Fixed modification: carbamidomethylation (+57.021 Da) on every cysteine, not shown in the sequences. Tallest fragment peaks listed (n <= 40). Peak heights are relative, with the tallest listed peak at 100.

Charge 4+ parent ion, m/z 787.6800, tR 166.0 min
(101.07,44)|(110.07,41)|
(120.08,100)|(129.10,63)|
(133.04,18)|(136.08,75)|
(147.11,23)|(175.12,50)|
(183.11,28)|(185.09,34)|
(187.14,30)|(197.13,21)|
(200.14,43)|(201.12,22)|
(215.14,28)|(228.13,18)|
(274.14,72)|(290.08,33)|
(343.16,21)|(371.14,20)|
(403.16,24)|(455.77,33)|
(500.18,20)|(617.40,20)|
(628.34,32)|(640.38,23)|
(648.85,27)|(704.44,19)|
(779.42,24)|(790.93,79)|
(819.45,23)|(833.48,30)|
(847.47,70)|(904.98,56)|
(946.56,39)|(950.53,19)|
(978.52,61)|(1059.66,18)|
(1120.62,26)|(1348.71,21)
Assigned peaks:
101.07	imm. Q
110.07	imm. H
120.08	imm. F
175.12	y1
183.11	TV-H2O internal
187.14	a2
197.13	b2-H2O
200.14	NL-CO internal
201.12	TV internal
215.14	b2
228.13	NL internal
455.77	y8^2
640.38	y6
648.85	y12^2
790.93	y15^2
847.47	y16^2
904.98	y17^2
950.53	b8
978.52	y18^2
Interpretation: ITVHKELELQFDLGNLLASDRNPPTGLR with an M+1 precursor (90%)
Calculated monoisotopic mass: 3145.6884 Da; Matched intensity: 55%; Cleavages seen: 10 of 27; Protein's organism: Homo sapiens; Precursor neutral mass: 3146.691 Da (M+1 peak); Order taken from the database: I1-T2, V3-E8, L9-Q10, G14-L16, L17-D20, R21-N22, P23-L27

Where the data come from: This sample is of Homo sapiens origin. Sample details: material: peripheral blood mononuclear cells; treatment: inflammatory stimulation; extract: nuclear proteins; method: Q Exactive LC-MS/MS. Digestion enzyme: trypsin. Acquired with HCD fragmentation.